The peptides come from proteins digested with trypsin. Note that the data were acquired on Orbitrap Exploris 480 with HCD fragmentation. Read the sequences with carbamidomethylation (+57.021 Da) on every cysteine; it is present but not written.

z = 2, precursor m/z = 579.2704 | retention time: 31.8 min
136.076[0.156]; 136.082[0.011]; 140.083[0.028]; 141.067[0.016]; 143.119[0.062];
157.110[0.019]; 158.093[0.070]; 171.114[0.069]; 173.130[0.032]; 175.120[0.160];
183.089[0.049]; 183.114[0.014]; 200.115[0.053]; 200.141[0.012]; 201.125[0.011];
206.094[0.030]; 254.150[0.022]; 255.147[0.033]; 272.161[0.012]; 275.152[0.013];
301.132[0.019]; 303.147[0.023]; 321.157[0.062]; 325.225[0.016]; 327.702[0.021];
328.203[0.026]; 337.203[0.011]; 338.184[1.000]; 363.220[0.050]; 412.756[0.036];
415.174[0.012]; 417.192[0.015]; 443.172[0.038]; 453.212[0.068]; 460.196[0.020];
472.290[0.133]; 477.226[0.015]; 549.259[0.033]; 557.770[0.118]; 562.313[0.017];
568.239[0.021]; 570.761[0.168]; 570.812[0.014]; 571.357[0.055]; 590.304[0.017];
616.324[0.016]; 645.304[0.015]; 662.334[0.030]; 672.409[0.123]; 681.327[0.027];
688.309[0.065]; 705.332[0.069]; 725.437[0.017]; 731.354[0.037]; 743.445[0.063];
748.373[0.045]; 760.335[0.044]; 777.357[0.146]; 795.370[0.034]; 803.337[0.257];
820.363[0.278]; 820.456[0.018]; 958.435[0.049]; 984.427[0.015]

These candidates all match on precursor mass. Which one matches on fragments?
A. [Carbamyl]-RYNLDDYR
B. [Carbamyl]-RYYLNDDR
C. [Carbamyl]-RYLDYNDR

A: [Carbamyl]-RYNLDDYR. The b and y ions that match come to 12 for A, 4 for B and 4 for C.

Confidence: 90%
Explained peaks:
| m/z | ion |
|---|---|
| 338.184 | y2 |
| 820.363 | b6 |
| 803.337 | b6-17 |
| 570.761 | p-17^2 |
| 175.120 | y1 |
| 136.076 | imm. Y |
| 777.357 | y6-18 |
| 158.093 | y1-17 |
| 705.332 | b5 |
| 453.212 | y3 |
| 688.309 | b5-17 |
| 321.157 | y2-17 |
| 200.115 | b1 |
| 958.435 | y7 |
| 795.370 | y6 |
| 681.327 | y5 |
| 568.239 | y4 |
| 460.196 | b3-17 |
| 157.110 | y1-18 |
| 562.313 | a4 |
| 590.304 | b4 |
| 477.226 | b3 |